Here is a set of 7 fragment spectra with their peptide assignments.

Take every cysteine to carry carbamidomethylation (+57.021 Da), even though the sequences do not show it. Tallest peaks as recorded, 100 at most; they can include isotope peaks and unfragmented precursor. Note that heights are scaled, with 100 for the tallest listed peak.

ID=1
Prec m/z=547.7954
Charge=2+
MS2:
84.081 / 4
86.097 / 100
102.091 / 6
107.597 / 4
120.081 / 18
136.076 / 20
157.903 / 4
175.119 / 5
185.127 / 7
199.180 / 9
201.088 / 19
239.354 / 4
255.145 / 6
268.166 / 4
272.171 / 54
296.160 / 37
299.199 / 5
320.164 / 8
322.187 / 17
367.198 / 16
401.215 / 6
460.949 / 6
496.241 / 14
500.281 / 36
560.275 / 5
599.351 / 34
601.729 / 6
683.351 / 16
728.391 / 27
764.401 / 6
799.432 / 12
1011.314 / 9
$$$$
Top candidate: [-17.0265]-QALAEVVEPR, probability 0.99
Backbone bonds with an ion: 7 of 9 | Taxon: Pseudomonas aeruginosa
Ion assignments:
175.119 → y1
272.171 → y2
401.215 → y3
500.281 → y4
599.351 → y5
728.391 → y6
799.432 → y7
296.160 → b3
367.198 → b4
496.241 → b5
255.145 → y2-NH3
268.166 → a3
185.127 → int. AL
201.088 → int. AE
86.097 → immonium L/I

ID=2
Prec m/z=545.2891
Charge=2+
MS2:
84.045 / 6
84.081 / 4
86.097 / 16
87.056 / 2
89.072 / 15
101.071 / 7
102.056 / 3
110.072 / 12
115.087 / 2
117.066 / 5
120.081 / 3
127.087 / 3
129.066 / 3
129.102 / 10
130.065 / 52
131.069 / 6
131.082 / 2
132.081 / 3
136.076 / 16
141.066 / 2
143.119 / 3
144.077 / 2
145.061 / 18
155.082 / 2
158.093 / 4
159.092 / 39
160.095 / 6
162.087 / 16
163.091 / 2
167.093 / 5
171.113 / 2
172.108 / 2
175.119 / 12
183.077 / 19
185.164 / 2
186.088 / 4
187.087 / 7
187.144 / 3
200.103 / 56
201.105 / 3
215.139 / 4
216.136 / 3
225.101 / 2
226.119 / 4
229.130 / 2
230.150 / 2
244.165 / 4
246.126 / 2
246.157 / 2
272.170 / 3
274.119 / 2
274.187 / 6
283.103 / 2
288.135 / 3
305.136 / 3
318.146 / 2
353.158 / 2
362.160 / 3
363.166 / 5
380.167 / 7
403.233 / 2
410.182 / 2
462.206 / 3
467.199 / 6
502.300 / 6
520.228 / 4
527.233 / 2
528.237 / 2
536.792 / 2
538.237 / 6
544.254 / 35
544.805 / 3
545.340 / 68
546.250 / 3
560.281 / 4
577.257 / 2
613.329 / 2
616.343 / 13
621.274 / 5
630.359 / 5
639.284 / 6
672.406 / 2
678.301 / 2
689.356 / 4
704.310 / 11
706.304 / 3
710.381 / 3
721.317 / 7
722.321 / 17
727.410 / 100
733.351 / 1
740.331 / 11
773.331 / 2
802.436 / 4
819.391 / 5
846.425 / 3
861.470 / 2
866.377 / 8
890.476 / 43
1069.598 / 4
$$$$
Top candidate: AQYPQVEVR, probability 0.99
Backbone bonds with an ion: 7 of 8 | Taxon: Pseudomonas aeruginosa
Ion assignments:
175.119 → y1
274.187 → y2
403.233 → y3
502.300 → y4
630.359 → y5
727.410 → y6
890.476 → y7
200.103 → b2
363.166 → b3
158.093 → y1-NH3
613.329 → y5-NH3
710.381 → y6-NH3
183.077 → b2-NH3
172.108 → a2
84.045 → immonium E-H2O
101.071 → immonium Q
102.056 → immonium E
136.076 → immonium Y
201.105 → b2 isotope

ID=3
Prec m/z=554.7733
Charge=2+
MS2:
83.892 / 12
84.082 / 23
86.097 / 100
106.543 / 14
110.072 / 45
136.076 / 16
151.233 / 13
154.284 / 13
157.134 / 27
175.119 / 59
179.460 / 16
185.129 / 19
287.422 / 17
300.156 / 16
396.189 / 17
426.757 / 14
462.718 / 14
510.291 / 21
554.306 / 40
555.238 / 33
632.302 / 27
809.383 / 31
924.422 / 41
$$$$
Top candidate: LADGPDEVHR, probability 0.90
Backbone bonds with an ion: 3 of 9
Ion assignments:
175.119 → y1
809.383 → y7
924.422 → y8
462.718 → y8++
185.129 → b2
300.156 → b3
396.189 → y7-H2O++
157.134 → a2
86.097 → immonium L/I
110.072 → immonium H

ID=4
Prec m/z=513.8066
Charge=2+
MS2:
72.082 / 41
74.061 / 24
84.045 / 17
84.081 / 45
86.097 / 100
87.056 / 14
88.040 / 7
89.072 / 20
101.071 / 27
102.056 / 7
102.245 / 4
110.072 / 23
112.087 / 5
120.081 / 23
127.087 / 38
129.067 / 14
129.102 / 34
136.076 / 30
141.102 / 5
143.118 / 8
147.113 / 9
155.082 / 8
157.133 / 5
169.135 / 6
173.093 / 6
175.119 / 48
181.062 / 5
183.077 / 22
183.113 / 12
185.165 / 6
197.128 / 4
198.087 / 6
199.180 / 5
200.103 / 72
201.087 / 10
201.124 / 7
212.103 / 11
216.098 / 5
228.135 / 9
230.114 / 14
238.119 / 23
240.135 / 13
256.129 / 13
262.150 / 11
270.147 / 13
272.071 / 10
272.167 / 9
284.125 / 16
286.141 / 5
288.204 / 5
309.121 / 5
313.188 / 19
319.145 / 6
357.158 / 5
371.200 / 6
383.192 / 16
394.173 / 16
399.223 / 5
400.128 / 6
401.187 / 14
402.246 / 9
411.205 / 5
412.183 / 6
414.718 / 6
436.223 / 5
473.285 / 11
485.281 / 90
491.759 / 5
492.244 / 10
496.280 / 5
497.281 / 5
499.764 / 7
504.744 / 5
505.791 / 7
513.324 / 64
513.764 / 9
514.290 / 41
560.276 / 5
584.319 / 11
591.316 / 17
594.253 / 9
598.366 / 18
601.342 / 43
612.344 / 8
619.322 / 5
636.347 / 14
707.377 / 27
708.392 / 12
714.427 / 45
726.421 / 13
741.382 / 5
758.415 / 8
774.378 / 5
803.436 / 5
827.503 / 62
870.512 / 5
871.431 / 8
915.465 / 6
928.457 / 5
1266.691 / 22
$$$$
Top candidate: AQIIQAGVAR, probability 0.99
Backbone bonds with an ion: 6 of 9 | Taxon: Pseudomonas aeruginosa
Ion assignments:
175.119 → y1
402.246 → y4
473.285 → y5
601.342 → y6
714.427 → y7
827.503 → y8
200.103 → b2
313.188 → b3
584.319 → y6-NH3
183.077 → b2-NH3
228.135 → int. AGV
72.082 → immonium V
84.045 → immonium Q-NH3
86.097 → immonium L/I
101.071 → immonium Q
112.087 → immonium R-NH3

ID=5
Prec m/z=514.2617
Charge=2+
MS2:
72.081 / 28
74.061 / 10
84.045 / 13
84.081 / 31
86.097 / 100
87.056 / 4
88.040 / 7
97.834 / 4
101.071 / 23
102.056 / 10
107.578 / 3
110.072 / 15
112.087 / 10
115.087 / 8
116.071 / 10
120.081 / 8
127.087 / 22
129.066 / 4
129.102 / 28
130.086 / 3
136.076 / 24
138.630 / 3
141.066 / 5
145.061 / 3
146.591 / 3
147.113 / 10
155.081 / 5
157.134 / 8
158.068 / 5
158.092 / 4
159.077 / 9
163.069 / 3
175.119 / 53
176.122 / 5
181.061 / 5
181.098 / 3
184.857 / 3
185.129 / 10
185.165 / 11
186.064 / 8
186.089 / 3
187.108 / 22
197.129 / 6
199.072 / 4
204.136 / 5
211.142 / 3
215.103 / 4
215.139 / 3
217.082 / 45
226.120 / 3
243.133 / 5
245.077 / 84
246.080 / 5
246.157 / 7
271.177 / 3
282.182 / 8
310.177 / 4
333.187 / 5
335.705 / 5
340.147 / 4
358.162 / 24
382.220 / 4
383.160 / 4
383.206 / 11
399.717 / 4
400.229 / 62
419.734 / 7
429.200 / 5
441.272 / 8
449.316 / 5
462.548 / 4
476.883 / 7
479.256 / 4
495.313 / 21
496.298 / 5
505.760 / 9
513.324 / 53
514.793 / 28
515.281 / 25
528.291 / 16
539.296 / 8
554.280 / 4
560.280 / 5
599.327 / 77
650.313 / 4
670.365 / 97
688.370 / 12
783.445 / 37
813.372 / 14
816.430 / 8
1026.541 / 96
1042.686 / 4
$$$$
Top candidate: DELAAQPQR, probability 0.99
Backbone bonds with an ion: 6 of 8 | Taxon: Pseudomonas aeruginosa
Ion assignments:
175.119 → y1
400.229 → y3
528.291 → y4
599.327 → y5
670.365 → y6
783.445 → y7
245.077 → b2
358.162 → b3
429.200 → b4
158.092 → y1-NH3
382.220 → y3-H2O
383.206 → y3-NH3
340.147 → b3-H2O
88.040 → a1
217.082 → a2
157.134 → int. LA-CO
185.129 → int. LA
215.139 → int. EL-CO
226.120 → int. QP
243.133 → int. EL
84.045 → immonium E-H2O
86.097 → immonium L/I
101.071 → immonium Q
102.056 → immonium E
112.087 → immonium R-NH3
176.122 → y1 isotope
246.080 → b2 isotope

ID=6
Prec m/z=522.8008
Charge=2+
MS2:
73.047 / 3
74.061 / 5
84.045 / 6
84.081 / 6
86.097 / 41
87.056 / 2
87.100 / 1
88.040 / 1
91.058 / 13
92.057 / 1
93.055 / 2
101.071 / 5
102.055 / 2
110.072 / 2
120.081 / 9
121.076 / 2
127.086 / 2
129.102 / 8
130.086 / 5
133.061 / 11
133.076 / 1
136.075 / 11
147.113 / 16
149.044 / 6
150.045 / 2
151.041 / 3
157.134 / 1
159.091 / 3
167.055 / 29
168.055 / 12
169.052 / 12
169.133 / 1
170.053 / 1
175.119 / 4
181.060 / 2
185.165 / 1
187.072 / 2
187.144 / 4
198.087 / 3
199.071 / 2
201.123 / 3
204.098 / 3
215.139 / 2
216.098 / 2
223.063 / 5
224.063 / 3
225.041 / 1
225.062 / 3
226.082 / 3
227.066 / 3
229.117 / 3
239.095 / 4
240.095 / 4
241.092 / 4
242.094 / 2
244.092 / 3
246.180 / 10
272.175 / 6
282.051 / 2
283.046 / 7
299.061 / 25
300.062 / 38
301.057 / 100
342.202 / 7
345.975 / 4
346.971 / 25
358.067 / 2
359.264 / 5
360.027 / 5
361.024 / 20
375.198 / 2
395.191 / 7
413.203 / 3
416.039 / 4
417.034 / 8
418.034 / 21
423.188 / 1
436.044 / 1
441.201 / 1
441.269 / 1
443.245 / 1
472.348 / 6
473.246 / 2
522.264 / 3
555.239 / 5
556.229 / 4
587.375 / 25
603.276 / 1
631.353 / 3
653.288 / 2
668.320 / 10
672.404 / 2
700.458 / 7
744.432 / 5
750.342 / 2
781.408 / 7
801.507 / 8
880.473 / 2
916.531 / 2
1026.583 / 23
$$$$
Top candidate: QDTIDLLVK, probability 0.99
Backbone bonds with an ion: 8 of 8 | Taxon: Pseudomonas aeruginosa
Ion assignments:
147.113 → y1
246.180 → y2
359.264 → y3
472.348 → y4
587.375 → y5
700.458 → y6
801.507 → y7
916.531 → y8
244.092 → b2
129.102 → y1-H2O
130.086 → y1-NH3
226.082 → b2-H2O
227.066 → b2-NH3
441.201 → b4-NH3
555.239 → b5-H2O
556.229 → b5-NH3
668.320 → b6-H2O
781.408 → b7-H2O
880.473 → b8-H2O
101.071 → a1
216.098 → a2
342.202 → int. IDL
441.269 → int. DLLV
443.245 → int. TIDL
74.061 → immonium T
84.045 → immonium Q-NH3
84.081 → immonium K-NH3
86.097 → immonium L/I
88.040 → immonium D
87.100 → immonium L/I isotope

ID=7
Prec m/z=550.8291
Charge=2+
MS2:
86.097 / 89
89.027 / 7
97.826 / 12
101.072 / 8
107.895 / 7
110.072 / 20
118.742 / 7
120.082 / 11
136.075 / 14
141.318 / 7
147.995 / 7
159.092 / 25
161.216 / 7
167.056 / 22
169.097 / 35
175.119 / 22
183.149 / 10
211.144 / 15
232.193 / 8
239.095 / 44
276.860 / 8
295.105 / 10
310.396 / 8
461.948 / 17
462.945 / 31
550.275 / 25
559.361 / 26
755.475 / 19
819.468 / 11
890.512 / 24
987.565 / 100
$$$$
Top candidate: LPALM[+15.9949]GTILR, probability 0.99
Backbone bonds with an ion: 5 of 9
Ion assignments:
175.119 → y1
559.361 → y5
819.468 → y7
890.512 → y8
987.565 → y9
211.144 → b2
755.475 → y7-CH4SO
183.149 → a2
169.097 → int. PA
86.097 → immonium L/I

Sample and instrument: Origin (species): Pseudomonas aeruginosa BWHPSA046. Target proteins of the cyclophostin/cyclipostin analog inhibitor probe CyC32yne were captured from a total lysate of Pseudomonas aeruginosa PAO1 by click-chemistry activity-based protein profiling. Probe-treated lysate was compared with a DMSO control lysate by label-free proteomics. Lysate (1 mg/mL) incubated with CyC32yne 200 µM or DMSO overnight; click reaction with desthiobiotin-PEG3-azide; acetone precipitation; streptavidin enrichment; in-gel trypsin digestion; nanoLC-MS/MS on Q Exactive Plus (HCD). Digest: trypsin. Instrument for these spectra: Q Exactive Plus. The peak lists were processed by MaxQuant, which moves fragments of known charge to their 1+ m/z.